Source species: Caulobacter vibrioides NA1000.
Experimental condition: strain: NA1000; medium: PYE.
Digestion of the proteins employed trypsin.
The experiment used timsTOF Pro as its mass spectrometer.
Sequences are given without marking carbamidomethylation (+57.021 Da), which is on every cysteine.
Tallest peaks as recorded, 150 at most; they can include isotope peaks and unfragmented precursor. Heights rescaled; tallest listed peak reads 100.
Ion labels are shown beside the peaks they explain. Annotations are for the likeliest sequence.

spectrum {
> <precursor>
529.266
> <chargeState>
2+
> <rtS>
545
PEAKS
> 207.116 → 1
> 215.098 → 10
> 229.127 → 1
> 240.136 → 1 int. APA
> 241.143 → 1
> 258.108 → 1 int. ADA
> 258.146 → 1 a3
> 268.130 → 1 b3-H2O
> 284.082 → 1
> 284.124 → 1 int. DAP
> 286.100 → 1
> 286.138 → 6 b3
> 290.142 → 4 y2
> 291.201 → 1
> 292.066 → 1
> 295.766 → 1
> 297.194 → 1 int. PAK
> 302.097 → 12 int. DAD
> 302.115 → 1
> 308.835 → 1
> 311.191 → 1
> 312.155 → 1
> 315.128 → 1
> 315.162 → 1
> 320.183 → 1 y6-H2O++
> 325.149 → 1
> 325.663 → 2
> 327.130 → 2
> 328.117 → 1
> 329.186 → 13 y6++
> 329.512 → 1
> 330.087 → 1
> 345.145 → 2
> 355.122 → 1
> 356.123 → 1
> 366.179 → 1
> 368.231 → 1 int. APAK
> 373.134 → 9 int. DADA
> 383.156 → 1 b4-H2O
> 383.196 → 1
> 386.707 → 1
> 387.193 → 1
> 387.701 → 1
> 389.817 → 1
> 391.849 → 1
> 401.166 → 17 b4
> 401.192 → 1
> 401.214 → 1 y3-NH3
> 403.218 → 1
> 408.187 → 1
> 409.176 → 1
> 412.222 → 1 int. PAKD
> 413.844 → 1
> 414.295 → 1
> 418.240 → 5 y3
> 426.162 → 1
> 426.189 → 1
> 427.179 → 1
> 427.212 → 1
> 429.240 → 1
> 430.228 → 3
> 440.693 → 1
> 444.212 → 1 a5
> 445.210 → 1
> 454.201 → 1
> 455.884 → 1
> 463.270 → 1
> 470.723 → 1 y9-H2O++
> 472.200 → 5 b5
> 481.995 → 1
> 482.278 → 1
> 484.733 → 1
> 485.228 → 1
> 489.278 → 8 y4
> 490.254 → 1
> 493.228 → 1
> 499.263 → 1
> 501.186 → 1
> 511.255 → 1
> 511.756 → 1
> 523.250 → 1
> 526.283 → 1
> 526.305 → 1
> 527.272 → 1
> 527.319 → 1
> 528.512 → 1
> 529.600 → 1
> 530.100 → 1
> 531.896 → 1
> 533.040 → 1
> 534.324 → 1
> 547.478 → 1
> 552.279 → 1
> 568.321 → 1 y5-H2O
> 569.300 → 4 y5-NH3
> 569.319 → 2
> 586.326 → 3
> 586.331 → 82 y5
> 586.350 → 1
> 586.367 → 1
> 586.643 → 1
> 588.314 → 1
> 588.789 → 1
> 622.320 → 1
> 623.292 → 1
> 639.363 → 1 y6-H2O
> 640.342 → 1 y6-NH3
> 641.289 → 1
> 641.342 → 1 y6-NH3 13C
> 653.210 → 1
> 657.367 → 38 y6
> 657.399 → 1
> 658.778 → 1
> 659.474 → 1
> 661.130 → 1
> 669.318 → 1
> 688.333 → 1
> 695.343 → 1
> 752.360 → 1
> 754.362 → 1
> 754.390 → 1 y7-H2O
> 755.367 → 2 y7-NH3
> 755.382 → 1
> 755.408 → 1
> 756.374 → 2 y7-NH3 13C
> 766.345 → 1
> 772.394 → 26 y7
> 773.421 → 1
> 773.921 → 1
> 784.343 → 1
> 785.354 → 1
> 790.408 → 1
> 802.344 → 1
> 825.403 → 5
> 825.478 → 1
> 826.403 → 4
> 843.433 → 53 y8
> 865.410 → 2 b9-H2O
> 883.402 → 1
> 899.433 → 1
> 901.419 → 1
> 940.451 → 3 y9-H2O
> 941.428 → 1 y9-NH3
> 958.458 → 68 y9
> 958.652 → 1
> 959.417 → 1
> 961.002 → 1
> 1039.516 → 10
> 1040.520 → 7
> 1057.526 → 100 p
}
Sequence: VDADAPAKDR
Match confidence: 0.99
Modified residues: none | Molecular formula: C43H72N14O17 | Calculated mass: 1056.5200 Da | Share of listed intensity explained: 81% | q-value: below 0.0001 | Taxon: Caulobacter vibrioides